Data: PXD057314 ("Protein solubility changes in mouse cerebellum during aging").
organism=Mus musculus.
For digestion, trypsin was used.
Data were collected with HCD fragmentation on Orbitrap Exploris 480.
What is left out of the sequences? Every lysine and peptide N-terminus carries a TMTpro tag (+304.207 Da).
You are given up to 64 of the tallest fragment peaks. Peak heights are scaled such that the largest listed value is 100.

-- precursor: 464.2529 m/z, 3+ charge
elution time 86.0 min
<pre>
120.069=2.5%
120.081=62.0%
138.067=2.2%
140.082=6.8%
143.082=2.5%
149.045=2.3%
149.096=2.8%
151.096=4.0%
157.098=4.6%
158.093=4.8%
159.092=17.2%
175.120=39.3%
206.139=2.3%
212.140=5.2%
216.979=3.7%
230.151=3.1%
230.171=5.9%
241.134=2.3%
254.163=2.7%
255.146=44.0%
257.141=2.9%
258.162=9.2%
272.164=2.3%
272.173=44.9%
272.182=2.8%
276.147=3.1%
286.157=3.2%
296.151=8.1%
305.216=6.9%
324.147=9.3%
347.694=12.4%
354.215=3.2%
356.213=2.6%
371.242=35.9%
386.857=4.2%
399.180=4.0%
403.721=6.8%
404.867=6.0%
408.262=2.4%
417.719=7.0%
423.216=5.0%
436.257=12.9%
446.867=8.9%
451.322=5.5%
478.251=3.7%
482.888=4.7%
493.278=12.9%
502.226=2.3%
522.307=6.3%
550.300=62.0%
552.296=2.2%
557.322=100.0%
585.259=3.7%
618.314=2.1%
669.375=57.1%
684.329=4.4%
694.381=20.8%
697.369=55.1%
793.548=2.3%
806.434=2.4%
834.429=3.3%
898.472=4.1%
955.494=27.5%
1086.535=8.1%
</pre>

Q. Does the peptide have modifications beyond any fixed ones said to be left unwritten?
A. None.

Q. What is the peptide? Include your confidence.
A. MGGFHWVPR, 99%

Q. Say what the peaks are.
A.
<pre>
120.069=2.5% ?
120.081=62.0% imm F
138.067=2.2% ?
140.082=6.8% ?
143.082=2.5% ?
149.045=2.3% ?
149.096=2.8% ?
151.096=4.0% ?
157.098=4.6% ?
158.093=4.8% y1-NH3
159.092=17.2% imm W
175.120=39.3% y1
206.139=2.3% ?
212.140=5.2% ?
216.979=3.7% ?
230.151=3.1% ?
230.171=5.9% ?
241.134=2.3% ?
254.163=2.7% y2-H2O
255.146=44.0% y2-NH3
257.141=2.9% ?
258.162=9.2% int WV-CO
272.164=2.3% ?
272.173=44.9% y2
272.182=2.8% ?
276.147=3.1% ?
286.157=3.2% int WV
296.151=8.1% int HW-CO
305.216=6.9% whole tag
324.147=9.3% int HW
347.694=12.4% y5++
354.215=3.2% y3-NH3
356.213=2.6% ?
371.242=35.9% y3
386.857=4.2% ?
399.180=4.0% int GGFH
403.721=6.8% ?
404.867=6.0% ?
408.262=2.4% a1
417.719=7.0% b5++
423.216=5.0% int HWV
436.257=12.9% b1
446.867=8.9% ?
451.322=5.5% ?
478.251=3.7% y8++
482.888=4.7% ?
493.278=12.9% b2
502.226=2.3% ?
522.307=6.3% a3
550.300=62.0% b3
552.296=2.2% ?
557.322=100.0% y4
585.259=3.7% ?
618.314=2.1% ?
669.375=57.1% a4
684.329=4.4% ?
694.381=20.8% y5
697.369=55.1% b4
793.548=2.3% ?
806.434=2.4% a5
834.429=3.3% b5
898.472=4.1% y7
955.494=27.5% y8
1086.535=8.1% ?
</pre>

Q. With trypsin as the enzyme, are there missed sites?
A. Count: 0.

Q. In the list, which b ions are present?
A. b1, b2, b3, b4 and b5.

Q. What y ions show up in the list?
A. y1, y2, y3, y4, y5, y7 and y8.

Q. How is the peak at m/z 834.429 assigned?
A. The ion observed at m/z 834.429 is b5. It represents the first 5 residues (MGGFH), charge 1+.